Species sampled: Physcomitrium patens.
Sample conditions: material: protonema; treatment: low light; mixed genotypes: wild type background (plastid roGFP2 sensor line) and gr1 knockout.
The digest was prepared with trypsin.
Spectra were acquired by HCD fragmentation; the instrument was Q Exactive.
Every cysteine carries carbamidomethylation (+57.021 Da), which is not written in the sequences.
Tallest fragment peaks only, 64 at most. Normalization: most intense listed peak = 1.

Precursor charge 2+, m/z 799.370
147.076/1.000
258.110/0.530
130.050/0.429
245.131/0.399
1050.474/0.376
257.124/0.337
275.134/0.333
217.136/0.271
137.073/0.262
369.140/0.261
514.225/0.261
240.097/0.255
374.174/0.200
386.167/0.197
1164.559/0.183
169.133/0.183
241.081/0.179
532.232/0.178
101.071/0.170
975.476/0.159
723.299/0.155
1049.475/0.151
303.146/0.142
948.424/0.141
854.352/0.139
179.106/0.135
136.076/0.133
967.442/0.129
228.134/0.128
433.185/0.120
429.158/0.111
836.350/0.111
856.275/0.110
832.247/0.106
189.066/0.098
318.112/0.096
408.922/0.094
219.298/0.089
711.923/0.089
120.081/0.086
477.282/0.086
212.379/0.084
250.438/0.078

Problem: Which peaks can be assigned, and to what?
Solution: 147.076 (y1) | 275.134 (y2) | 532.232 (y4) | 245.131 (b2) | 374.174 (b3) | 723.299 (b6) | 130.050 (y1-NH3) | 257.124 (y2-H2O) | 258.110 (y2-NH3) | 386.167 (y3-H2O) | 514.225 (y4-H2O) | 217.136 (a2) | 228.134 (int(VQ)) | 318.112 (int(GEM)) | 101.071 (immonium Q) | 136.076 (immonium Y)

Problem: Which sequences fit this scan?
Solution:
1) LMEYGEMLVQEQQ, probability 99%